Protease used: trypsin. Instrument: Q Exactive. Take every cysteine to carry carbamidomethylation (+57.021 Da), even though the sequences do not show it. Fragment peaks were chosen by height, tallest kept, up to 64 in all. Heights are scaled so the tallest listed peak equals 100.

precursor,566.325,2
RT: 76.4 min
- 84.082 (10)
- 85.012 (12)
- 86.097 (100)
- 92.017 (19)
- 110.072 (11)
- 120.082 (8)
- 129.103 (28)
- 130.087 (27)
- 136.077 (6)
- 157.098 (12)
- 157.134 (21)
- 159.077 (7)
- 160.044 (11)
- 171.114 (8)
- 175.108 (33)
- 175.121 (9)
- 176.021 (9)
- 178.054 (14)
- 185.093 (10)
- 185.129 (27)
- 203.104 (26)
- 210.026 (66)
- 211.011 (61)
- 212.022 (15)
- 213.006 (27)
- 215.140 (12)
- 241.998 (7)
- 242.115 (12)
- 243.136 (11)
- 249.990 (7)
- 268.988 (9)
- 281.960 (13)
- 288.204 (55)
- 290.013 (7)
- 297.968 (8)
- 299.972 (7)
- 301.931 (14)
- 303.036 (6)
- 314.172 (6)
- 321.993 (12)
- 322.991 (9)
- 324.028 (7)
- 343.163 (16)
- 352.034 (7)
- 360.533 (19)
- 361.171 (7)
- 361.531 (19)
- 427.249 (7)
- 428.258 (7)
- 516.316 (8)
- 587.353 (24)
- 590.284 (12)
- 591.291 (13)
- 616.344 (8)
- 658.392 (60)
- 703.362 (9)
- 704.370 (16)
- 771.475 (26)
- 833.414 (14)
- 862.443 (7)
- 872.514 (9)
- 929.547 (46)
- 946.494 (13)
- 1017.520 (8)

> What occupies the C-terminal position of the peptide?
It is arginine (R).

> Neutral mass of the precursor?
It is 1130.635 Da, since (m/z − 1.00728) × 2 gives that value.

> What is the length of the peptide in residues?
11 residues long.

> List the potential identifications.
1) TTGTIAALDLR, 99%

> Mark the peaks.
86.097 L/I immonium, 658.392 y6, 288.204 y2, 929.547 y9, 175.108 a2, 771.475 y7, 203.104 b2, 587.353 y5, 343.163 b4-H2O, 242.115 b3-H2O, 185.093 b2-H2O, 175.121 y1, 872.514 y8, 516.316 y4, 361.171 b4

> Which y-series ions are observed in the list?
y1, y2, y4, y5, y6, y7, y8 and y9.

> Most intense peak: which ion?
The peak at m/z 86.097 is L/I immonium: the immonium ion of leucine or isoleucine.